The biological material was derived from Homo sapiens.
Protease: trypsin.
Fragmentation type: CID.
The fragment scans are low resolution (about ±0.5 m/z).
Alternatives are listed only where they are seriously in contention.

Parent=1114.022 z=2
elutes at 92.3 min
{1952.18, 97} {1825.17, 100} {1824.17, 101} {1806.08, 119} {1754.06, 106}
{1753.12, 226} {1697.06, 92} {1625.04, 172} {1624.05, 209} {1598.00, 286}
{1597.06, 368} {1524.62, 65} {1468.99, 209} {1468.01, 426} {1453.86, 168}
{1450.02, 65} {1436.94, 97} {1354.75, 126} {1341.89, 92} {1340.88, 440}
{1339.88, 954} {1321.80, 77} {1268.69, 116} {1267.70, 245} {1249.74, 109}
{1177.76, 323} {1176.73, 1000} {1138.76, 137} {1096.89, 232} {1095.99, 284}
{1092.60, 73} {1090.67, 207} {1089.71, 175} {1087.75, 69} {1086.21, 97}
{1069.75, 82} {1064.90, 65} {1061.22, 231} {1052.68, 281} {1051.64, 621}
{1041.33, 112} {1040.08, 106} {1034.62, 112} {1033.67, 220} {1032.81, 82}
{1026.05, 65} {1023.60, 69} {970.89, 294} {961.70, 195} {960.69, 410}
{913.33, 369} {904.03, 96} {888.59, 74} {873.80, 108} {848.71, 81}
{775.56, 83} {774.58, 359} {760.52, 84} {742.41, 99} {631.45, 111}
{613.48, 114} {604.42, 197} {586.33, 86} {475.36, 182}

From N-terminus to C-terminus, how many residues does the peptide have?
It has 19 residues.

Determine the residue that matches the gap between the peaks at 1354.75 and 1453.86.
The gap equals 99.11 and corresponds to valine (V), which has a residue mass of 99.07.

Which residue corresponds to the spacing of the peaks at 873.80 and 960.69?
A residue mass of 87.03, that of serine (S), matches the observed gap of 86.89.

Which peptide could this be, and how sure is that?
GTEDEVEKYSESVK(ac)EAQEK, probability 0.90

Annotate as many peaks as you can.
y4+ = 475.36; y5+ = 604.42; b6-H2O+ = 613.48; b6+ = 631.45; b7-H2O+ = 742.41; b7+ = 760.52; y6+ = 774.58; y6+ isotope = 775.56; y14++ = 848.71; y7+ = 873.80; b8+ = 888.59; y15++ = 913.33; y8+ = 960.69; y8+ isotope = 961.70; y16++ = 970.89; a9+ = 1023.60; y17-H2O++ = 1026.05; b9-H2O+ = 1033.67; b18++ = 1041.33; b9+ = 1051.64; b9+ isotope = 1052.68; y9+ = 1089.71; b10+ = 1138.76; y10+ = 1176.73; y10+ isotope = 1177.76; b11-H2O+ = 1249.74; b11+ = 1267.70; b11+ isotope = 1268.69; y11-H2O+ = 1321.80; y11+ = 1339.88; y11+ isotope = 1340.88; b12+ = 1354.75; y12-H2O+ = 1450.02; b13+ = 1453.86; y12+ = 1468.01; y12+ isotope = 1468.99; y13+ = 1597.06; y13+ isotope = 1598.00; b14+ = 1624.05; b14+ isotope = 1625.04; b15+ = 1753.12; b15+ isotope = 1754.06; b16-H2O+ = 1806.08; b16+ = 1824.17; b17+ = 1952.18

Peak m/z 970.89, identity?
What appears at m/z 970.89 is y16++, namely the last 16 residues (DEVEKYSESVKEAQEK), charge 2+.

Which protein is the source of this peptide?
Tropomyosin beta chain (TPM2, P07951), residues 52 to 70.

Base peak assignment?
m/z: 1176.73 | Ion: y10+ | Description: the last 10 residues (SESVKEAQEK), charge 1+

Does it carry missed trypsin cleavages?
n = 1; after K8.